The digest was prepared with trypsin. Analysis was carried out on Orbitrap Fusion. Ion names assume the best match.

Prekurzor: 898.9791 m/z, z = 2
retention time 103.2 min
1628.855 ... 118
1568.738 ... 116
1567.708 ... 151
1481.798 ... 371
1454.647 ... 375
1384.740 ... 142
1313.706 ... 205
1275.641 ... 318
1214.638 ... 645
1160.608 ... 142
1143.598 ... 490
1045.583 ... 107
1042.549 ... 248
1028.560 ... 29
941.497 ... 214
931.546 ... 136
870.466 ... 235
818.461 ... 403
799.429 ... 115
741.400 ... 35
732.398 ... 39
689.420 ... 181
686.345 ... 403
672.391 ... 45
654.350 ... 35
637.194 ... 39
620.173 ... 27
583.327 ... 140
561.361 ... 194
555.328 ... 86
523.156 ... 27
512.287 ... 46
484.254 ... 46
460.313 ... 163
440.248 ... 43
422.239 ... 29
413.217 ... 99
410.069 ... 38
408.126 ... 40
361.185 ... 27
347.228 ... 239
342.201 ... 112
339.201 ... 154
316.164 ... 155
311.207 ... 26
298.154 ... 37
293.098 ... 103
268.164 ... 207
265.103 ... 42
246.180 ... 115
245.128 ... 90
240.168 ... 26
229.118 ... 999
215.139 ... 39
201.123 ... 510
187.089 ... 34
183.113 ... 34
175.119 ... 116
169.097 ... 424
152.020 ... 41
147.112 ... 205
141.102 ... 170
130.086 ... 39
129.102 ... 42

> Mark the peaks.
y1 at 175.119, y3 at 361.185, y6 at 686.345, y7 at 799.429, y8 at 870.466, y9 at 941.497, y10 at 1042.549, y11 at 1143.598, y12 at 1214.638, y13 at 1313.706, y14 at 1384.740, y15 at 1481.798, y15++ at 741.400, y16 at 1628.855, b2 at 169.097, b3 at 316.164, b4 at 413.217, b5 at 484.254, b6 at 583.327, y15-H2O++ at 732.398, b3-H2O at 298.154, a2 at 141.102, a6 at 555.328, int(VE-CO) at 201.123, int(VE) at 229.118, int(PF) at 245.128, int(PAV) at 268.164, int(PAVA) at 339.201, int(PAVAT) at 440.248, int(PFPAV) at 512.287

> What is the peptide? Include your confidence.
APFPAVATTAALPVEADR
Est. probability: 99%

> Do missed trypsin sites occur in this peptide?
Zero missed sites.

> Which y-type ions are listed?
y1, y3, y6, y7, y8, y9, y10, y11, y12, y13, y14, y15 and y16.